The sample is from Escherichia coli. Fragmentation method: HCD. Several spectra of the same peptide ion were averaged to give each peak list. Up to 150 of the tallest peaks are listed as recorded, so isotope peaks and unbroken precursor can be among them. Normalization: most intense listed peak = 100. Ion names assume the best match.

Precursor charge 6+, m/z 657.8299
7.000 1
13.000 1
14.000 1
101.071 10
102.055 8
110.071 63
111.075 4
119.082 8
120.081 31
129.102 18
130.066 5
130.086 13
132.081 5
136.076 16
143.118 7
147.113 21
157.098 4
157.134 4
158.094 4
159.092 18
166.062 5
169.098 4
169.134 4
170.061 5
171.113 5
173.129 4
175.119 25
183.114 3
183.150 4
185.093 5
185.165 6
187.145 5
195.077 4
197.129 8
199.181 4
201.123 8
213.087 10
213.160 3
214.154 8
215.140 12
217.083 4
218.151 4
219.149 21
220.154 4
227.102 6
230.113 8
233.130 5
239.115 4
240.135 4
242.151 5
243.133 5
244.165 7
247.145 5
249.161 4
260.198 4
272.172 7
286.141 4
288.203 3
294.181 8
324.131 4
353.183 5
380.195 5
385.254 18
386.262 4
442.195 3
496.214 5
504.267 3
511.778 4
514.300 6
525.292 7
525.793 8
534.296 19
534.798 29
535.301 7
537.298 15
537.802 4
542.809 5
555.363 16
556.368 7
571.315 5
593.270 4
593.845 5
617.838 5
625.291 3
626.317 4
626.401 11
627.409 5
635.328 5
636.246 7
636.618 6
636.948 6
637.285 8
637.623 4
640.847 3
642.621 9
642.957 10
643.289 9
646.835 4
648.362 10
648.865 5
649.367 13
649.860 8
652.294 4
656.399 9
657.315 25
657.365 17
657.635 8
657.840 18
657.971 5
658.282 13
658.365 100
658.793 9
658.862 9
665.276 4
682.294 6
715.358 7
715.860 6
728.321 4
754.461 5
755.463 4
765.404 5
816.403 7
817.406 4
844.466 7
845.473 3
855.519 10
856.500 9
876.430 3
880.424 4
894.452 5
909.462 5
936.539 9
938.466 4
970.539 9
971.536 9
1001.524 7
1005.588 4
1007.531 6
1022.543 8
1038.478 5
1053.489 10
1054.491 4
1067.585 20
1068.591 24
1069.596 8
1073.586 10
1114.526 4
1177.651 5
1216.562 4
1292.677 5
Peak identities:
102.055 imm(E)
110.071 imm(H)
111.075 imm(H) M+1
158.094 y(1)-17
159.092 imm(W)
175.119 y(1)
286.141 internal N[+0.9840]GI
288.203 y(2)
324.131 internal HGE
380.195 internal EHI
385.254 y(3)
386.262 y(3) M+1
504.267 y(8)^2
514.300 y(4)
646.835 y(11)^2
657.840 precursor^6
682.294 b(6)
715.358 y(12)^2
715.860 y(12)^2 M+1
765.404 y(6)
876.430 y(7)-18
894.452 y(7)
1007.531 y(8)
1177.651 y(10)
1292.677 y(11)
Sequence: WATHGEPSEVNAHPHVSEHIVVVHN[+0.9840]GIIENHEPLR, 90%
PTMs: deamidation on N25; Formula: C174H261N53O53; Theoretical neutral mass: 3940.9357 Da; Intensity explained: 19%; Source protein: Glutamine--fructose-6-phosphate aminotransferase [isomerizing] (glmS, P17169); Location: 75-109; Stretches of unproven order: W1-E6, P7-V23, G26-I27, N30-H31